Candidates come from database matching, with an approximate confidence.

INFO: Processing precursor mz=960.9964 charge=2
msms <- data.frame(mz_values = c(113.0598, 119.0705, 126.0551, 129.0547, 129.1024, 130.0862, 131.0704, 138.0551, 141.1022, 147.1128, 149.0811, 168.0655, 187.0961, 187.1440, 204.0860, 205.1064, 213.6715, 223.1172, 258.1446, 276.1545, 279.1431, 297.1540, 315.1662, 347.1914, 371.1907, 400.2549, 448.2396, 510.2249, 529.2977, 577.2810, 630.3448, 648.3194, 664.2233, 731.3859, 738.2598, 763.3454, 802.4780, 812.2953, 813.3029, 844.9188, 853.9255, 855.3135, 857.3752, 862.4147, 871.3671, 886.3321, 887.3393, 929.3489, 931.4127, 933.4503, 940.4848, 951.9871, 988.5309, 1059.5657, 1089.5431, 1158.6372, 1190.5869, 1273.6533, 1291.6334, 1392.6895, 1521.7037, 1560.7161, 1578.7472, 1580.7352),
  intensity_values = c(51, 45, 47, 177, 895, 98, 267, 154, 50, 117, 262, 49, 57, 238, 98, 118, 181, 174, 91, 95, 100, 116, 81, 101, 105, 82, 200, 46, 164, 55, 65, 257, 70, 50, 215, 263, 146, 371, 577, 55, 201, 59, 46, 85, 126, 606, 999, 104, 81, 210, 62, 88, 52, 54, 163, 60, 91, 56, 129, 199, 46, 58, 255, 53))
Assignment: TLKGETTTK(+27.99)AVDAETAEK
Probability: 0.90
PTMs: formylation on K9; Precursor error: +4.9 ppm; Intensity explained: 45%; Organism: Streptococcus sp.; Precursor neutral mass: 1919.978 Da
Peaks accounted for:
- 129.1024: y1-H2O
- 130.0862: y1-NH3
- 147.1128: y1
- 187.1440: a2
- 258.1446: y2-H2O
- 276.1545: y2
- 297.1540: int(KGE-H2O)
- 315.1662: int(KGE)
- 347.1914: y3
- 400.2549: b4
- 448.2396: y4
- 529.2977: b5
- 577.2810: y5
- 630.3448: b6
- 648.3194: y6
- 731.3859: b7
- 763.3454: y7
- 844.9188: y16-H2O^2
- 853.9255: y16^2
- 862.4147: y8
- 933.4503: y9
- 951.9871: precursor-H2O^2
- 988.5309: b9
- 1059.5657: b10
- 1089.5431: y10
- 1158.6372: b11
- 1190.5869: y11
- 1273.6533: b12
- 1291.6334: y12
- 1392.6895: y13
- 1578.7472: y15

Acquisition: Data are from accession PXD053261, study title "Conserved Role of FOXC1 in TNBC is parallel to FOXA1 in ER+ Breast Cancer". Organism(s): Homo sapiens. Recorded for this sample: strain: BT-549; material: cells (chromatin lysate); health: triple-negative breast cancer; medium: RPMI 1640 with 10% FBS; treatment: anti-FOXC1 pull-down; extract: RIME immunoprecipitation, on-bead tryptic digest. Proteolysis: trypsin. The instrument was Q Exactive HF, and the fragmentation method was HCD.